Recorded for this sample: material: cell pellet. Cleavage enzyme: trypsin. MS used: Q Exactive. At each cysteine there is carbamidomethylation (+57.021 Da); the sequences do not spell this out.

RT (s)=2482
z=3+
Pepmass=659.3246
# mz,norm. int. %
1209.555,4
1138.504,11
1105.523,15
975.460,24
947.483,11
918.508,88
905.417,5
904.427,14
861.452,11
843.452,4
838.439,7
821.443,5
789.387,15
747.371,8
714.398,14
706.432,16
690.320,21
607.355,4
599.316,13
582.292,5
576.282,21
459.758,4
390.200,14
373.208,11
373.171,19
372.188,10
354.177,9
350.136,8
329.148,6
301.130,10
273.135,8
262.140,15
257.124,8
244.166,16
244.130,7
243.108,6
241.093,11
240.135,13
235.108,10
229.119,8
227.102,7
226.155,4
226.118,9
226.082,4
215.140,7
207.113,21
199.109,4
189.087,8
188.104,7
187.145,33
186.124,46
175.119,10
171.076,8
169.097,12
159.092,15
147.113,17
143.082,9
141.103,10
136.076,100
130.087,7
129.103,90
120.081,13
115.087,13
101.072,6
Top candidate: IDKNQPAAYADVNWQDK
How sure: 99%
Modified residues: none; Precursor mass error: +4.3 ppm; Backbone bonds with an ion: 12 of 16; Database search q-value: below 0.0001; From protein: Acetyltransferase, GNAT family (FUT82_00165, A0A0B7GYB2); Measured neutral mass: 1974.952 Da
Fragment ions: 101.072 imm(Q), 129.103 y1-H2O, 130.087 y1-NH3, 136.076 imm(Y), 147.113 y1, 159.092 imm(W), 229.119 b2, 240.135 internal-PAA, 244.130 y2-H2O, 262.140 y2, 329.148 internal-DVN, 350.136 internal-YAD, 372.188 y3-H2O, 373.171 y3-NH3, 390.200 y3, 576.282 y4, 582.292 b5-NH3, 599.316 b5, 690.320 y5, 789.387 y6, 838.439 b8, 904.427 y7, 975.460 y8, 1138.504 y9, 1209.555 y10